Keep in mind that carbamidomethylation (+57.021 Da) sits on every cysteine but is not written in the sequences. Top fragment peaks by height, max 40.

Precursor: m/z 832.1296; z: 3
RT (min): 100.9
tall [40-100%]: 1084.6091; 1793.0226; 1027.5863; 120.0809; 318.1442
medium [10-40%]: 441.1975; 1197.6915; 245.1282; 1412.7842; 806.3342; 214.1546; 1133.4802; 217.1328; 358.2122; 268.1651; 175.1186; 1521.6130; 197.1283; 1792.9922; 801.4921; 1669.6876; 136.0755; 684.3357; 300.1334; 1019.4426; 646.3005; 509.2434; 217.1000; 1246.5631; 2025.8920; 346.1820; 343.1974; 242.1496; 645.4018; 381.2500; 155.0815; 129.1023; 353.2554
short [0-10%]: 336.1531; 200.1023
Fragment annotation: int. PG = 155.08, y(1) = 175.12, a(2) = 214.15, b(2) = 242.15, int. LPG = 268.17, b(3) = 343.20, int. LPGI = 381.25, b(4)-NH3 = 441.20, y(5) = 645.40, b(6)-H2O = 684.34, y(7) = 801.49, y(9) = 1027.59, y(10) = 1084.61, y(11) = 1197.69, y(13) = 1412.78, y(17) = 1793.02
Putative IDs:
1. QITDMLPGIISQLGPEGVTQLKR: highly likely, 90%
Modified residues: none
Formula: C109H188N30O34S
Theoretical neutral mass: 2493.3625 Da
Matched intensity: 51%
Protein's organism: Apis mellifera
Order taken from the database: Q1-I2, D4-L6, P7-I10, S11-Q12, P15-E16, G17-V18, T19-K22
Apparently also in the isolation window: FSTMPFLFCDINNVCHYGNR, charge 3, m/z 831.37; its peaks: b(3) = 336.15, y(3) = 346.18, y(4) = 509.24, y(5) = 646.30, y(6) = 806.33, y(8) = 1019.44, y(9) = 1133.48, y(16) = 2025.89

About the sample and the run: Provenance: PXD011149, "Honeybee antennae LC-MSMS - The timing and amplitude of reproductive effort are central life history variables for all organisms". The sample under study is from Apis mellifera. Nurse bee antennae homogenized in liquid nitrogen, urea/thiourea/CHAPS lysis, trypsin digestion, high pH reversed-phase fractionation into 7 fractions; nano-LC-MS/MS on Q Exactive HF with EASY-nLC 1200; label-free quantification in PEAKS. Protease used: trypsin.